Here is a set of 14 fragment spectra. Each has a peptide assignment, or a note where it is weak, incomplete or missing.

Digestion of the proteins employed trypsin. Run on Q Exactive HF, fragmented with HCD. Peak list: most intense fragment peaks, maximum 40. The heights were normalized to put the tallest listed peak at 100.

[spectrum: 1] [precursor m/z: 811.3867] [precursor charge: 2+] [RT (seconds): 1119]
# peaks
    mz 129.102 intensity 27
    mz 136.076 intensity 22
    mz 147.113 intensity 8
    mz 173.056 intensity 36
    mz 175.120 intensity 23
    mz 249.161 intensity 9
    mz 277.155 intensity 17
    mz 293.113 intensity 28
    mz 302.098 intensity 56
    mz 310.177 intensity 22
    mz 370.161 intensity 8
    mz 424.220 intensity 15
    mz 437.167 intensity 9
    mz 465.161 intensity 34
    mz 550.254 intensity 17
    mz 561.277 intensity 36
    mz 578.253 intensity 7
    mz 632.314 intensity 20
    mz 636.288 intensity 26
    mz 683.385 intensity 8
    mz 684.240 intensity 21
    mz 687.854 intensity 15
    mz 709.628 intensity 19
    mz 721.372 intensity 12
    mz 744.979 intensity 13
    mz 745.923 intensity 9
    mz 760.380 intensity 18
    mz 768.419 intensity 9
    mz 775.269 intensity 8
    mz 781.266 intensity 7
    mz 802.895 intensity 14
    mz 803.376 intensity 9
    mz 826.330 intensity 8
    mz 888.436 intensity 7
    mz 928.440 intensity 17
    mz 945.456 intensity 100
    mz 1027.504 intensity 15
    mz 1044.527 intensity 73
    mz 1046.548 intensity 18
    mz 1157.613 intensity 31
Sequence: GDEYIVGQQAHNYK
Assignment confidence: 99%
Competing matches: none
Modifications: none | Monoisotopic mass: 1620.7532 Da | Error: +3.5 ppm | Intensity explained: 73% | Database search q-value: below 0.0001
Annotated peaks: y1 at 147.113; y2 at 310.177; y3 at 424.220; y4 at 561.277; y5 at 632.314; y6 at 760.380; y7 at 888.436; y8 at 945.456; y9 at 1044.527; y10 at 1157.613; b2 at 173.056; b3 at 302.098; b4 at 465.161; b5 at 578.253; y1-H2O at 129.102; y8-NH3 at 928.440; y9-NH3 at 1027.504; a4 at 437.167; a5 at 550.254; internal YI-CO at 249.161; internal YI at 277.155; internal EY at 293.113; imm(Y) at 136.076

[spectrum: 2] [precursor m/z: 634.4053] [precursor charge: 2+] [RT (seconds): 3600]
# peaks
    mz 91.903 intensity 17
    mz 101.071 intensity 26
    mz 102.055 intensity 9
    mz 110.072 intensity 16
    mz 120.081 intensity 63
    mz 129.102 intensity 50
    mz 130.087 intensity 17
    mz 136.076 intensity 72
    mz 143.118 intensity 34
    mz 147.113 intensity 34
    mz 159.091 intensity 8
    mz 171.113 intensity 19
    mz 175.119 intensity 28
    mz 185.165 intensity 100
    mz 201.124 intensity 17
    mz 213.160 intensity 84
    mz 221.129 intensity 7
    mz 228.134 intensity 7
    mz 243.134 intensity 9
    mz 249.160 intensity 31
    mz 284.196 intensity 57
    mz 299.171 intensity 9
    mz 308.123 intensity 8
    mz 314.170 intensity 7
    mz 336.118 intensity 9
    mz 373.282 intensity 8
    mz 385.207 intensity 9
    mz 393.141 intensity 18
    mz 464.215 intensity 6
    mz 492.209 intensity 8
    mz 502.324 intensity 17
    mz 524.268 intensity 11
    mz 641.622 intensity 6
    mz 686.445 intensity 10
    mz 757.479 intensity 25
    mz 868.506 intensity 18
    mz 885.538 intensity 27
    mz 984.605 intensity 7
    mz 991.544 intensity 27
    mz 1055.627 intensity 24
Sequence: LVAVQAALELIK
Assignment confidence: 99%
Competing matches: none
Modifications: none | Monoisotopic mass: 1266.7911 Da | Error: +3.9 ppm | Intensity explained: 63% | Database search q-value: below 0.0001
Annotated peaks: y1 at 147.113; y3 at 373.282; y4 at 502.324; y6 at 686.445; y7 at 757.479; y8 at 885.538; y9 at 984.605; y10 at 1055.627; b2 at 213.160; b3 at 284.196; y1-H2O at 129.102; y1-NH3 at 130.087; y8-NH3 at 868.506; a2 at 185.165; internal VA-CO at 143.118; internal VA at 171.113; internal VQ at 228.134; internal LE at 243.134; internal AVQ at 299.171; internal ALE at 314.170; internal AALE at 385.207; imm(Q) at 101.071; imm(E) at 102.055

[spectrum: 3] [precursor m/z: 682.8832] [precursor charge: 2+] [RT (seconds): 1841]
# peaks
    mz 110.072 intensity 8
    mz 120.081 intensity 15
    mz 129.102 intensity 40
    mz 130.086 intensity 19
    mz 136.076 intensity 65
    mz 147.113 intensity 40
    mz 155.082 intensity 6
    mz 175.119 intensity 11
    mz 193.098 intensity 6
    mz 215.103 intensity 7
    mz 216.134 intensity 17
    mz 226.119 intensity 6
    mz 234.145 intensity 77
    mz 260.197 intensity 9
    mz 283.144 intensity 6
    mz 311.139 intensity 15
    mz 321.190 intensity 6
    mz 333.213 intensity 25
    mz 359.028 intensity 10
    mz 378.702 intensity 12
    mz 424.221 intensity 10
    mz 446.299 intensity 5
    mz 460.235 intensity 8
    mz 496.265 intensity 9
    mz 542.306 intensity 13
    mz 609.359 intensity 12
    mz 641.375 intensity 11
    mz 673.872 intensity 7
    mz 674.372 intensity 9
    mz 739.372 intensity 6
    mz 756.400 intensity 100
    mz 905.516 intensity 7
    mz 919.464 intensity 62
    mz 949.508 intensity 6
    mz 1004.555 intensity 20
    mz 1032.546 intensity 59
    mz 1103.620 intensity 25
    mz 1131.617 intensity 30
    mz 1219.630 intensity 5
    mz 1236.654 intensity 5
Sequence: RAQSVVDYLVSK
Assignment confidence: 99%
Competing matches: none
Modifications: none | Monoisotopic mass: 1363.7460 Da | Error: +4.3 ppm | Intensity explained: 83% | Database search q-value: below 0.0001
Annotated peaks: y1 at 147.113; y2 at 234.145; y3 at 333.213; y4 at 446.299; y5 at 609.359; b5 at 542.306; b6 at 641.375; b6²⁺ at 321.190; b7 at 756.400; b7²⁺ at 378.702; b8 at 919.464; b8²⁺ at 460.235; b9 at 1032.546; b10 at 1131.617; y1-H2O at 129.102; y1-NH3 at 130.086; y2-H2O at 216.134; b7-NH3 at 739.372; a9 at 1004.555; a10 at 1103.620; precursor-H2O²⁺ at 673.872; precursor-NH3²⁺ at 674.372; internal VD at 215.103; imm(Y) at 136.076

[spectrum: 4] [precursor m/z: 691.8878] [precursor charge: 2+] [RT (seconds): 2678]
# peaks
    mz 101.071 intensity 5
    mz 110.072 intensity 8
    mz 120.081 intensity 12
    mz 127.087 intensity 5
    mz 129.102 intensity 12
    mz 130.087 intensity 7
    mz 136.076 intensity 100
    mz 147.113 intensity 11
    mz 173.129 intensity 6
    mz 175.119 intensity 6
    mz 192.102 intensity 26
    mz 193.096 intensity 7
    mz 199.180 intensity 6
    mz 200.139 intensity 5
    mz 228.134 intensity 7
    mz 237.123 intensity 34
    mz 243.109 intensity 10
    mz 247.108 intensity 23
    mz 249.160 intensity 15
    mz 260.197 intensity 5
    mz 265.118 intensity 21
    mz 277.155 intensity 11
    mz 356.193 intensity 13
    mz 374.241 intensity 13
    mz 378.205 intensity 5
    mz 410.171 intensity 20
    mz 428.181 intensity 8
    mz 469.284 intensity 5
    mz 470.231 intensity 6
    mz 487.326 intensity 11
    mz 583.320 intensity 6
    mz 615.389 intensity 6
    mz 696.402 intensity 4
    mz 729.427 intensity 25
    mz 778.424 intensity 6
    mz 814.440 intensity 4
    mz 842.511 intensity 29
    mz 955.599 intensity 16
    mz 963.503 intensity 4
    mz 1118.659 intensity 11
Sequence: YTYLINQLNIK
Assignment confidence: 99%
Competing matches: none
Modifications: none | Monoisotopic mass: 1381.7606 Da | Error: +0.4 ppm | Intensity explained: 79% | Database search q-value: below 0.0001
Annotated peaks: y1 at 147.113; y2 at 260.197; y3 at 374.241; y4 at 487.326; y5 at 615.389; y6 at 729.427; y7 at 842.511; y8 at 955.599; y9 at 1118.659; b2 at 265.118; b3 at 428.181; y1-H2O at 129.102; y1-NH3 at 130.087; b2-H2O at 247.108; b3-H2O at 410.171; a2 at 237.123; internal IN-CO at 200.139; internal IN at 228.134; internal NQ at 243.109; internal YL-CO at 249.160; internal YL at 277.155; internal INQ at 356.193; internal TYL at 378.205; imm(Q) at 101.071; imm(Y) at 136.076

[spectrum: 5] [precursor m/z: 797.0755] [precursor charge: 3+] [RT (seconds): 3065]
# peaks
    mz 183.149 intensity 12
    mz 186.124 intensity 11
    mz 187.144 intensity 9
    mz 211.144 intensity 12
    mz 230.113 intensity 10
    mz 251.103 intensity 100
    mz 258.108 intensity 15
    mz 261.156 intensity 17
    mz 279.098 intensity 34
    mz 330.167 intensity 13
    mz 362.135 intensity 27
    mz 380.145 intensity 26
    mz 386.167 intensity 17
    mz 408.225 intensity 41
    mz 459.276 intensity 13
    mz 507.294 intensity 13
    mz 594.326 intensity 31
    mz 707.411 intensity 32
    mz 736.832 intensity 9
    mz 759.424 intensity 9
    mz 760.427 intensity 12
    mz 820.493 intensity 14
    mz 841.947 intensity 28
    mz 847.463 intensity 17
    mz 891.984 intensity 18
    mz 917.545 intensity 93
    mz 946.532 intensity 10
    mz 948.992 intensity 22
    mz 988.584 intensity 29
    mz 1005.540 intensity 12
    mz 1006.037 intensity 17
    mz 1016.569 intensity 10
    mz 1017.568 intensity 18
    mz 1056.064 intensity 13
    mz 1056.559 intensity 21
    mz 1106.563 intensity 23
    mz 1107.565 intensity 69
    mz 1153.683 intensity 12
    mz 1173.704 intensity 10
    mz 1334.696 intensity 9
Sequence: DYTLDVHDEQGKAPLLSVFGGK
Assignment confidence: 99%
Competing matches: none
Modifications: none | Monoisotopic mass: 2388.1961 Da | Error: +3.6 ppm | Intensity explained: 74% | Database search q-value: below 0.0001
Annotated peaks: y3 at 261.156; y4 at 408.225; y5 at 507.294; y6 at 594.326; y7 at 707.411; y8 at 820.493; y9 at 917.545; y9²⁺ at 459.276; y10 at 988.584; y12 at 1173.704; y16²⁺ at 841.947; y18²⁺ at 948.992; y19²⁺ at 1005.540; y20²⁺ at 1056.064; b2 at 279.098; b3 at 380.145; b13²⁺ at 736.832; y2-H2O at 186.124; b3-H2O at 362.135; a2 at 251.103; internal PL-CO at 183.149; internal PL at 211.144; internal EQ-CO at 230.113; internal EQ at 258.108; internal TLD at 330.167; y19²⁺ iso1 at 1006.037; y20²⁺ iso1 at 1056.559

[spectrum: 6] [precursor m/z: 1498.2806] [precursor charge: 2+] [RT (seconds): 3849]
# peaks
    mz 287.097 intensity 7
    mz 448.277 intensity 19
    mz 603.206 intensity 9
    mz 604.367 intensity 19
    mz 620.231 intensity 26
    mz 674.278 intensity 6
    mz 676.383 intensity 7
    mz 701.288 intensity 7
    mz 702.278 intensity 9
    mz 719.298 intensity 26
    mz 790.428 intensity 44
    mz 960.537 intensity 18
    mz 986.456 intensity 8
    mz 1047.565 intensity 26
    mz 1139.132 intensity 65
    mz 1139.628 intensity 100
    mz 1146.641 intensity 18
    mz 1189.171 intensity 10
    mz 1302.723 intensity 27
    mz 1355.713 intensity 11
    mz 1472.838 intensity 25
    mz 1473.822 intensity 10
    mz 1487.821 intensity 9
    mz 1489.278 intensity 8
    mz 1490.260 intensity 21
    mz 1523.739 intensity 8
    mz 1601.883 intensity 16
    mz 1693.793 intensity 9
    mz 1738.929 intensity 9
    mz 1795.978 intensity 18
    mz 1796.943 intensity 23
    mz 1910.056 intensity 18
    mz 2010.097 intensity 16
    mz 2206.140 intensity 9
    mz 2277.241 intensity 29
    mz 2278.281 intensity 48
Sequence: NGDFGEVPGITLGHEGVGVVTAVGEGVTSLK
Assignment confidence: 90%
Competing matches: none
Modifications: none | Monoisotopic mass: 2994.5298 Da | Error: +5.6 ppm | Intensity explained: 67% | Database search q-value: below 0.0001
Annotated peaks: y4 at 448.277; y6 at 604.367; y8 at 790.428; y10 at 960.537; y16 at 1472.838; y17 at 1601.883; y18 at 1738.929; y19 at 1795.978; y21 at 2010.097; y24 at 2277.241; y24²⁺ at 1139.132; b3 at 287.097; b6 at 620.231; b7 at 719.298; b10 at 986.456; b15 at 1523.739; b23 at 2206.140; b6-NH3 at 603.206; b7-H2O at 701.288; b7-NH3 at 702.278; precursor-H2O²⁺ at 1489.278; y24²⁺ iso1 at 1139.628

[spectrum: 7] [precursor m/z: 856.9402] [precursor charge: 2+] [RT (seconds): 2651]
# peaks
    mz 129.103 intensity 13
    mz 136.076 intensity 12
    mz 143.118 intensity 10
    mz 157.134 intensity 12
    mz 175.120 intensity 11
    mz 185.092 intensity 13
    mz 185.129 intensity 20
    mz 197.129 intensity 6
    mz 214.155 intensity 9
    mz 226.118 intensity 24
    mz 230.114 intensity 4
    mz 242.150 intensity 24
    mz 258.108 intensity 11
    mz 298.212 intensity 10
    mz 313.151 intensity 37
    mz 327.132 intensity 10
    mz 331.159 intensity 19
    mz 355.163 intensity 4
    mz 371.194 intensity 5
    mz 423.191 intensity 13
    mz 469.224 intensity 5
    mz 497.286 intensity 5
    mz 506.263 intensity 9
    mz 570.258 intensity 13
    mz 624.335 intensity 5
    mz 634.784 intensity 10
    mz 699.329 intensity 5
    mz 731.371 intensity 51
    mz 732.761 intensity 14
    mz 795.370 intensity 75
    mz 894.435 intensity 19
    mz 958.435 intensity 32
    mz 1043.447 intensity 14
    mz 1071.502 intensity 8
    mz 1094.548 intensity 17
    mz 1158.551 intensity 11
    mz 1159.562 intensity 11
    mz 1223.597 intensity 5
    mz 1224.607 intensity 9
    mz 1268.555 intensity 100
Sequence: ALIQESIYPQFM(+15.99)EK
Assignment confidence: 90%
Competing matches: none
Modifications: oxidation on M12 | Monoisotopic mass: 1711.8491 Da | Error: +9.8 ppm | Intensity explained: 49% | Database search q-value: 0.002
Annotated peaks: y3 at 423.191; y4 at 570.258; y6 at 795.370; y7 at 958.435; y9 at 1158.551; b2 at 185.129; b3 at 298.212; y1-H2O at 129.103; y4-CH4SO at 506.263; y6-CH4SO at 731.371; y7-CH4SO at 894.435; y9-CH4SO at 1094.548; y10-CH4SO at 1223.597; y11-H2O²⁺ at 699.329; b6-H2O at 624.335; a2 at 157.134; internal IQE at 371.194; imm(Y) at 136.076; y9 iso1 at 1159.562

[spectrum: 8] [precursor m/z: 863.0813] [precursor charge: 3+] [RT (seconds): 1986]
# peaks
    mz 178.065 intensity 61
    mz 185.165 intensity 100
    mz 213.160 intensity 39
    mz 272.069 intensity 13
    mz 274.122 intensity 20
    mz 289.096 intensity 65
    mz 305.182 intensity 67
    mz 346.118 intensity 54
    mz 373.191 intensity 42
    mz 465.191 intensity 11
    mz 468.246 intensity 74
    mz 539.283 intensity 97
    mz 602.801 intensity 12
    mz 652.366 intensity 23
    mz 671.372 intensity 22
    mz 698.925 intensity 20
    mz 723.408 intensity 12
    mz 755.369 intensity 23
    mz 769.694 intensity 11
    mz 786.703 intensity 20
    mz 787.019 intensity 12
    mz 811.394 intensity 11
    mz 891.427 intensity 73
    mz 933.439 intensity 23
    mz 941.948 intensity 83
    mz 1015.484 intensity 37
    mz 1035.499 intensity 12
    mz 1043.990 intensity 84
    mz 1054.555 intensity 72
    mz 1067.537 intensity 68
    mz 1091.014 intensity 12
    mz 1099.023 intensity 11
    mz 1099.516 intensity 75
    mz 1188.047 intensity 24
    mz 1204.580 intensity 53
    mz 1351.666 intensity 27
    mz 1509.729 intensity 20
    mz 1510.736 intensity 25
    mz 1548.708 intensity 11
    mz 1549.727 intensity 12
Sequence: VIC(+57.02)QGFTGSQGTFHSEQAIAYGTK
Assignment confidence: 99%
Competing matches: none
Modifications: carbamidomethylation on C3 | Monoisotopic mass: 2586.2173 Da | Error: +1.8 ppm | Intensity explained: 77% | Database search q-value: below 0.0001
Annotated peaks: y3 at 305.182; y4 at 468.246; y5 at 539.283; y6 at 652.366; y7 at 723.408; y10 at 1067.537; y11²⁺ at 602.801; y12 at 1351.666; y14 at 1509.729; y14²⁺ at 755.369; y17²⁺ at 891.427; y18²⁺ at 941.948; y19²⁺ at 1015.484; y20²⁺ at 1043.990; y22²⁺ at 1188.047; b2 at 213.160; b3 at 373.191; y18-NH3²⁺ at 933.439; y21-H2O²⁺ at 1099.023; y21-NH3²⁺ at 1099.516; a2 at 185.165; internal IC(+57.02) at 274.122; internal C(+57.02)Q at 289.096; internal C(+57.02)QG at 346.118; y14 iso1 at 1510.736

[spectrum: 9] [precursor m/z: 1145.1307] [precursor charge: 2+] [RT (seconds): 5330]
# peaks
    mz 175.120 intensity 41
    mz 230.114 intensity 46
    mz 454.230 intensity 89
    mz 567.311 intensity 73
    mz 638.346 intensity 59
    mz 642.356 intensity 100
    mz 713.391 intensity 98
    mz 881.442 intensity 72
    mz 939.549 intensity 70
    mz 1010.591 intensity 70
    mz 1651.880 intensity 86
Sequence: (-17.03)-QITQLANEEGVIALIAGPDVVR
Assignment confidence: 90%
Competing matches: none
Modifications: cyclisation to pyroglutamate on the N-terminus | Monoisotopic mass: 2288.2376 Da | Error: +4.0 ppm | Intensity explained: 100% | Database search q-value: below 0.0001
Annotated peaks: y1 at 175.120; y6 at 642.356; y7 at 713.391; y9 at 939.549; y10 at 1010.591; y16 at 1651.880; b4 at 454.230; b5 at 567.311; b6 at 638.346; b8 at 881.442; internal TQ at 230.114

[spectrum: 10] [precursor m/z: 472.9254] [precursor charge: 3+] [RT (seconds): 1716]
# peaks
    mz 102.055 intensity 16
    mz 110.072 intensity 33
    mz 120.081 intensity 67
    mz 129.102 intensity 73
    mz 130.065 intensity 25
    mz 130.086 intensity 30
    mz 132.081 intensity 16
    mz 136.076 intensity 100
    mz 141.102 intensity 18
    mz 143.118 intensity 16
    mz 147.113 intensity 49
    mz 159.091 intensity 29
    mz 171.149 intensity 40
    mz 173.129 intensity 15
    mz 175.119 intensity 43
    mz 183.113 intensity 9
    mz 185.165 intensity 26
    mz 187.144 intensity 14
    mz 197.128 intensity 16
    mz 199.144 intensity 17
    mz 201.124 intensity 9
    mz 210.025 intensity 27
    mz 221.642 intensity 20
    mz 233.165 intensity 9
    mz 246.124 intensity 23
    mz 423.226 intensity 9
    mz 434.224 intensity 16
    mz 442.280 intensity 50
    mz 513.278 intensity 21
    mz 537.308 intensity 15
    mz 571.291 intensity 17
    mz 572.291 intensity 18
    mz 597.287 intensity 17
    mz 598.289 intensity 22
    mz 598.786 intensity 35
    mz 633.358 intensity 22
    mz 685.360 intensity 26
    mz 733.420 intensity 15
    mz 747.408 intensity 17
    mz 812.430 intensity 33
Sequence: QRIDLADYPAVR
Assignment confidence: 90%
Competing matches: none
Modifications: none | Monoisotopic mass: 1415.7521 Da | Error: +1.6 ppm | Intensity explained: 26% | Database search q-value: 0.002
Annotated peaks: y1 at 175.119; y4 at 442.280; y4²⁺ at 221.642; b4 at 513.278; b7 at 812.430; b10²⁺ at 572.291; imm(Y) at 136.076

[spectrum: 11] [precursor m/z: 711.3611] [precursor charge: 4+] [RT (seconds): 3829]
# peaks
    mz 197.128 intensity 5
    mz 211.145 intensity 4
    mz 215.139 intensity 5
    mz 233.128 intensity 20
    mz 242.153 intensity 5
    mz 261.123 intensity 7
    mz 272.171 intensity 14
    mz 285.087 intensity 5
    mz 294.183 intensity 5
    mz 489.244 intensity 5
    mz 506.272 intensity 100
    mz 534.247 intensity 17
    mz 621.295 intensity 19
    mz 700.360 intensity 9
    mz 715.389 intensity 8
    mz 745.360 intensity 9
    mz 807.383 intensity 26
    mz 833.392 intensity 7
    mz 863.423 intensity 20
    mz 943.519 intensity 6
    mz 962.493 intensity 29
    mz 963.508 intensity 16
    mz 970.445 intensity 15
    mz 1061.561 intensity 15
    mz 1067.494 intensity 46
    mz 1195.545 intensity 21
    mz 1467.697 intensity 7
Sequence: VKDSNGVYVVPAFTGLGAPYWDPYAR
Assignment confidence: 90%
Competing matches: none
Modifications: none | Monoisotopic mass: 2841.4126 Da | Error: +0.9 ppm | Intensity explained: 80% | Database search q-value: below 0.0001
Annotated peaks: y4 at 506.272; y5 at 621.295; y6 at 807.383; y7 at 970.445; y8 at 1067.494; y8²⁺ at 534.247; y10 at 1195.545; b7 at 700.360; b8 at 863.423; b9 at 962.493; b10 at 1061.561; y4-NH3 at 489.244; b2-NH3 at 211.145; internal VP at 197.128; internal PY-CO at 233.128; internal PY at 261.123

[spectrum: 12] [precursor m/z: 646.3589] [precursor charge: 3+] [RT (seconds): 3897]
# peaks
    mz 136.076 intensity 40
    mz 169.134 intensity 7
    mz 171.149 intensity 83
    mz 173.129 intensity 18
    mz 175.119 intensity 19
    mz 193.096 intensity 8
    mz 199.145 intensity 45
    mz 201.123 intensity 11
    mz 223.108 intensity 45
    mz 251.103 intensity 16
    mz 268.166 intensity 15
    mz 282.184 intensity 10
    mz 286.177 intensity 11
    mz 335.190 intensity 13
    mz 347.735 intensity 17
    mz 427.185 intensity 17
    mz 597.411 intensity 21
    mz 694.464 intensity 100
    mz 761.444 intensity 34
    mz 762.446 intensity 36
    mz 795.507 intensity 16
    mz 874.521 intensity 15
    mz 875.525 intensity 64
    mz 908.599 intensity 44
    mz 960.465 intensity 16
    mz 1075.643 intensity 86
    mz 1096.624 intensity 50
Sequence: SYIGMGYSAVLTPPVILR
Assignment confidence: 90%
Competing matches: none
Modifications: none | Monoisotopic mass: 1936.0492 Da | Error: +2.9 ppm | Intensity explained: 37% | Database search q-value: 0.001
Annotated peaks: y1 at 175.119; y5 at 597.411; y6 at 694.464; y6²⁺ at 347.735; y7 at 795.507; y8 at 908.599; b2 at 251.103; a2 at 223.108; imm(Y) at 136.076

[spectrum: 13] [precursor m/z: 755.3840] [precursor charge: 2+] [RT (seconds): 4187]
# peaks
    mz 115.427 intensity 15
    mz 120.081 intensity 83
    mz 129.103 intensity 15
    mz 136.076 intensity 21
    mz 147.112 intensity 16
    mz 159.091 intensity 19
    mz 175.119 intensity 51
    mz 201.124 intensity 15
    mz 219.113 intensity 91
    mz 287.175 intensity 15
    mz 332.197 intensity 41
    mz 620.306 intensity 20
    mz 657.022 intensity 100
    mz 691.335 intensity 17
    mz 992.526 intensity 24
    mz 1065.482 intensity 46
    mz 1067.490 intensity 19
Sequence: FALLGWMAC(+57.02)ELAK
Assignment confidence: 98%
Competing matches: none
Modifications: carbamidomethylation on C9 | Monoisotopic mass: 1508.7520 Da | Error: +1.0 ppm | Intensity explained: 60% | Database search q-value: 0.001
Annotated peaks: y1 at 147.112; y5 at 620.306; y6 at 691.335; y9 at 1065.482; b2 at 219.113; b3 at 332.197; y1-H2O at 129.103; y2-NH3 at 201.124; imm(F) at 120.081; imm(W) at 159.091

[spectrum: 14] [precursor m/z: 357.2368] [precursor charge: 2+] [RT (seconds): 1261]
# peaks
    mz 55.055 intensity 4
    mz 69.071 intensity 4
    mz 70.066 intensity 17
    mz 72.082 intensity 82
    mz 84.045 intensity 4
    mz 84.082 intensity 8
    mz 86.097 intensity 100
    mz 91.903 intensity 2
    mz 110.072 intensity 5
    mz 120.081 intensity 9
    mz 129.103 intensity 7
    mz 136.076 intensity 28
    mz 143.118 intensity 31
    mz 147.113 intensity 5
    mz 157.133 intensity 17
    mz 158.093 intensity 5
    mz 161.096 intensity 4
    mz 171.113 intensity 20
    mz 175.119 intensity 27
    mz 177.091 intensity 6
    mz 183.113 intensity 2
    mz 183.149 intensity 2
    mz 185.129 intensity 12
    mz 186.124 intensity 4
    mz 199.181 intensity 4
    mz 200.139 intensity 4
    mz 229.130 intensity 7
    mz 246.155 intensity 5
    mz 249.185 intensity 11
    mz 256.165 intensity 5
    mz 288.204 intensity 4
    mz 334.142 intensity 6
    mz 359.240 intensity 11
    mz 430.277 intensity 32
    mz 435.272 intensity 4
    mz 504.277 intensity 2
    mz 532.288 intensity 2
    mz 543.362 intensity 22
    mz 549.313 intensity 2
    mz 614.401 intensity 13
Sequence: VAIAIAR
Assignment confidence: 50%
Competing matches: VALALAR (prob. 50%)
The I/L forms fit the peaks equally well.
Annotated peaks, taking the likeliest candidate: y1 at 175.119; y2 at 246.155; y3 at 359.240; y4 at 430.277; y5 at 543.362; y6 at 614.401; b2 at 171.113; y1-NH3 at 158.093; y2-NH3 at 229.130; a2 at 143.118; internal AI-CO at 157.133; internal AI at 185.129; internal AIA at 256.165; imm(V) at 72.082; imm(L/I) at 86.097